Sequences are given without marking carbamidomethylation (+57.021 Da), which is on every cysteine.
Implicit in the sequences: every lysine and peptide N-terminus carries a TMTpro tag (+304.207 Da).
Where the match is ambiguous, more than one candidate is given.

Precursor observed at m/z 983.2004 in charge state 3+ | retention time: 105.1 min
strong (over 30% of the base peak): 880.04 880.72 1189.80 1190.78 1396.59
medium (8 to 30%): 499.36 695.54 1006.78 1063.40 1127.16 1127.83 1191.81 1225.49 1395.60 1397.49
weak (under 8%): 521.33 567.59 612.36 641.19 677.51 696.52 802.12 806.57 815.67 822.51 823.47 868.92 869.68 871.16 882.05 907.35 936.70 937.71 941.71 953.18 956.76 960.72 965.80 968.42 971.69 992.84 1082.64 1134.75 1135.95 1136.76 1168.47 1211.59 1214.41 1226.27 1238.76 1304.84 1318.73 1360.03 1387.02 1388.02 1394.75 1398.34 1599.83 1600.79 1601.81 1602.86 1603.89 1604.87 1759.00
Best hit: SEGVGTCSEKDPGVLQPVPLGGR
Confidence in the match: 0.99
Not ruled out: none in contention
Theoretical neutral mass: 2946.5730 Da
Intensity explained: 54%
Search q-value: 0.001
Taxon: Homo sapiens
Neutral mass: 2946.579 Da
Residues whose order the peaks leave open: S1-E2, G3-S8, P12-V14, P17-V18, P19-R23
Marked peaks:
y5: 499.36
b2: 521.33
y7: 695.54
y7 13C: 696.52
y8-17: 806.57
b10(2+): 822.51
y8: 823.47
b11(2+): 880.04
y9: 936.70
y9 13C: 937.71
b14(2+): 1006.78
b15(2+): 1063.40
b8: 1082.64
b16(2+) or y19-18(2+): 1127.16
y12: 1189.80
y12 13C: 1190.78
b9: 1211.59
y21(2+): 1214.41
b18(2+): 1225.49
y13: 1304.84
b11: 1759.00

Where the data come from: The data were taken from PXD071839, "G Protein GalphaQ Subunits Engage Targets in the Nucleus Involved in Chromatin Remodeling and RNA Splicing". The sample was sourced from Homo sapiens. Sample conditions: strain: HEK293A; material: cells; extract: streptavidin pulldown of biotinylated proteins; multiplexed conditions: Galphaq(Q209L)-TurboID, Galphaq(wild type)-TurboID, TurboID-CaaX control. The digesting enzyme was trypsin. Which instrument and fragmentation? Orbitrap Fusion and CID. The fragment scans are low resolution (about ±0.5 m/z).